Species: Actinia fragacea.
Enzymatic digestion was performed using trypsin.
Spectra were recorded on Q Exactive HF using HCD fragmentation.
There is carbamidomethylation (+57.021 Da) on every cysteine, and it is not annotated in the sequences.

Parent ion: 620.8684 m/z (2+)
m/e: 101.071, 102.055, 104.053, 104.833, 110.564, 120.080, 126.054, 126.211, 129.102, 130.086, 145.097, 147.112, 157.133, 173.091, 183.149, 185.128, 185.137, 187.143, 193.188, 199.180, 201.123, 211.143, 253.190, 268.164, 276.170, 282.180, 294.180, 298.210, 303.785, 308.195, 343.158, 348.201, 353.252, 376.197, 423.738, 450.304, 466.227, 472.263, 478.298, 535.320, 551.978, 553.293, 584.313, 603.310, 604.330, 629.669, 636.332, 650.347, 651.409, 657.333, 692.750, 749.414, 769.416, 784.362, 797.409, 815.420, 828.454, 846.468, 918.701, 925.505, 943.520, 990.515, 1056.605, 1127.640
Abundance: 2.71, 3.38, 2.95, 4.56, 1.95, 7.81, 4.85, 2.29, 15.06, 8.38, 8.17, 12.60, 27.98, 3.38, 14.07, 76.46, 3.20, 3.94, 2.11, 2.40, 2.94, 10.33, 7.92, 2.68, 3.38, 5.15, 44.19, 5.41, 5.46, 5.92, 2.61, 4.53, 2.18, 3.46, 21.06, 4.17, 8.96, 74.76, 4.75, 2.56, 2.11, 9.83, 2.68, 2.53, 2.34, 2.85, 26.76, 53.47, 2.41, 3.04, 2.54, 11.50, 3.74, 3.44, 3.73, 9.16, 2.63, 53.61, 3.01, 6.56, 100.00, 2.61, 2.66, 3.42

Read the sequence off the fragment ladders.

The precursor appears at m/z 620.8684 with charge 2+; its neutral mass is 1239.722 Da.

y ladder, starting at 19.018 for water plus a proton, read from the C-terminus:
y1 147.112: +128.094 = K
y2 294.180: +147.068 = F
y4 466.227: +172.047 = a gap, perhaps D + G
y6 636.332: +170.105 = a gap, perhaps A + V, or G + L/I
y7 749.414: +113.082 = L/I
y8 846.468: +97.054 = P
y9 943.520: +97.052 = P
y10 1056.605: +113.085 = L/I
y11 1127.640: +71.035 = A
Between the last y ion and the whole peptide (MH+): 113.09 = L/I

b series, read from the N-terminus, starting from a proton (1.007):
b2 185.128: +184.121 = a gap, perhaps A + L/I
b3 298.210: +113.082 = L/I

These singly charged ions give only part of the sequence: LALPPL[170.105 Da][172.047 Da]FK. Read L as L or I.

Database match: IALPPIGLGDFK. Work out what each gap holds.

170.105 Da is GL, whose residues add up to 170.106.
172.047 Da is GD, whose residues add up to 172.048.
Peptide mass: 1239.723 Da (calculated).

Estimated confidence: 0.99
Fragment assignments:
ion	m/z
y1	147.112
y2	294.180
y4	466.227
y6	636.332
y7	749.414
y8	846.468
y8++	423.738
y9	943.520
y9++	472.263
y10	1056.605
y11	1127.640
b2	185.128
b3	298.210
y1-H2O	129.102
y1-NH3	130.086
y2-H2O	276.170
y8-H2O	828.454
y9-H2O	925.505
a2	157.133
internal LP-CO	183.149
internal LP	211.143
internal PIG	268.164
internal ALP	282.180
internal LPP	308.195
internal GLGD	343.158
internal PPIGL	478.298
internal PPIGLG	535.320
internal PIGLGD	553.293
imm. F	120.080